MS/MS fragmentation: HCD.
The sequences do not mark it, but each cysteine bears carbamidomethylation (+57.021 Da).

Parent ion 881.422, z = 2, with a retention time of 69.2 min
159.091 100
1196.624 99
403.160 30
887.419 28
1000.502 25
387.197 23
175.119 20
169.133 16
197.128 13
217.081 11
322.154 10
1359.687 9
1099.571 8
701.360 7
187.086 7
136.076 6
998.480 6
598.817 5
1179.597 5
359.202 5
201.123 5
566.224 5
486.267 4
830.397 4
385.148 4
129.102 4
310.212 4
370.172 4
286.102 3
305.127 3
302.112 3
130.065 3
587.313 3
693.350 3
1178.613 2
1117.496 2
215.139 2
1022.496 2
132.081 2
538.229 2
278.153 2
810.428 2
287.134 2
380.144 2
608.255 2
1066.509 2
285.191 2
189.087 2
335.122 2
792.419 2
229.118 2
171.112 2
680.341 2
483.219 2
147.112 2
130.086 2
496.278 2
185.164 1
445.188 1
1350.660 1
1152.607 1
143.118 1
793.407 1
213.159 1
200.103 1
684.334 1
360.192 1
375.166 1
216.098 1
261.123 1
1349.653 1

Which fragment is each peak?
y(1) +R at 175.119, y(3) +PD at 387.197, y(4) +V at 486.267, y(5) +T at 587.313, y(6) +N at 701.360, y(7) +E at 830.397, y(8) +G at 887.419, y(9) +L at 1000.502, y(10) +V at 1099.571, y(11) +P at 1196.624, y(11)^2 at 598.817, y(12) +Y at 1359.687, y(12)^2 at 680.341, b(2) +TD at 217.081, b(3) +W at 403.160, b(4) +Y at 566.224, y(3)-NH3 at 370.172, y(6)-NH3 at 684.334, y(11)-H2O at 1178.613, y(11)-NH3 at 1179.597, b(3)-H2O at 385.148, a(2) at 189.087, a(3) at 375.166, a(4) at 538.229, int(LG-CO) at 143.118, int(PV-CO) at 169.133, int(LG) at 171.112, int(VL-CO) at 185.164, int(PV) at 197.128, int(TV) at 201.123, int(VL) at 213.159, int(NT) at 216.098, int(YP) at 261.123, int(DW) at 302.112, int(PVL) at 310.212, int(YPV) at 360.192, int(PVLGE) at 496.278, Imm-Y at 136.076, Imm-W at 159.091

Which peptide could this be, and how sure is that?
TDWYPVLGENTVPDR
Reliability: very strong

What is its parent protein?
Tetraspanin-9 (TSPAN9, O75954), residues 154 to 168.

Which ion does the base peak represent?
The peak at m/z 159.091 belongs to Imm-W, i.e. the immonium ion of tryptophan.

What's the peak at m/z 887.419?
The ion observed at m/z 887.419 is y(8). It represents the last 8 residues (GENTVPDR), charge 1+.

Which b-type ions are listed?
b2, b3 and b4.